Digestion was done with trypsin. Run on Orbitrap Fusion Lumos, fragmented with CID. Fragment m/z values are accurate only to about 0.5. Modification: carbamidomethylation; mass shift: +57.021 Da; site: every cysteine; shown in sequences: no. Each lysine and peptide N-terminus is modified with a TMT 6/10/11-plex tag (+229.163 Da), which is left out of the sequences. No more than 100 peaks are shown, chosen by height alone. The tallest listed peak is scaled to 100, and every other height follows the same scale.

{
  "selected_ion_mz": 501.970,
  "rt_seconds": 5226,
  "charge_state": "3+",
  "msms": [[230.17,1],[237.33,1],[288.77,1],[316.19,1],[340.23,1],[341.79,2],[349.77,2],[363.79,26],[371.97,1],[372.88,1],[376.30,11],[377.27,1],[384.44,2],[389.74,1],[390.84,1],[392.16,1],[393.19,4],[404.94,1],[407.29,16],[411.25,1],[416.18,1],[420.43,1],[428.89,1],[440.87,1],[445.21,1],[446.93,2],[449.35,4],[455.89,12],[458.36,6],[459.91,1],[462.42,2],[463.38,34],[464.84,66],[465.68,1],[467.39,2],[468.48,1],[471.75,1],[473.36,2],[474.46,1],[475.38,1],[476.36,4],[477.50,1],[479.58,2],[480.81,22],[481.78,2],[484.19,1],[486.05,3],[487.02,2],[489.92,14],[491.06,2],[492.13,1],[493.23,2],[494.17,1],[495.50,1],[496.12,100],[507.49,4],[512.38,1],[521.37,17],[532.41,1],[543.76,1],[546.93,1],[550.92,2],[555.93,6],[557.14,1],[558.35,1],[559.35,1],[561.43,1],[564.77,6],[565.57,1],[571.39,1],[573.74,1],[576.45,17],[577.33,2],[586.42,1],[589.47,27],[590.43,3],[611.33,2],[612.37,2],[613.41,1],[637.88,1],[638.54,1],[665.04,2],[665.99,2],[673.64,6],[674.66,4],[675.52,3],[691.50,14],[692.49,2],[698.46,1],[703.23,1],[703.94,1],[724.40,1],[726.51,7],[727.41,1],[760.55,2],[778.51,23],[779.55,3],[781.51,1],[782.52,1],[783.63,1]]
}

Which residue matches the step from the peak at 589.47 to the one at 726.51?
Observed difference: 137.04. Matching residue: histidine (H). Residue mass: 137.06.

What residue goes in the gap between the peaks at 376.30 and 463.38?
That is a gap of 87.08, so it matches serine (S) (residue mass 87.03).

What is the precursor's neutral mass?
1502.888 Da, where the mass equals 3 times (m/z − 1.00728).

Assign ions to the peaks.
376.30 → y1 +K
463.38 → y2 +S
576.45 → y3 +L
691.50 → y4 +D
778.51 → y5 +S
476.36 → b2 +FV
589.47 → b3 +I
726.51 → b4 +H
363.79 → b4^2
407.29 → b5^2 +S
464.84 → b6^2 +D
521.37 → b7^2 +L
449.35 → y6-H2O^2
455.89 → b6-H2O^2
496.12 → precursor-H2O^3
477.50 → b2+i
577.33 → y3+i
590.43 → b3+i
692.49 → y4+i
727.41 → b4+i
779.55 → y5+i

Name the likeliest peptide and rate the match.
FVIHSDLSK - high, 99%

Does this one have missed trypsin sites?
It has none.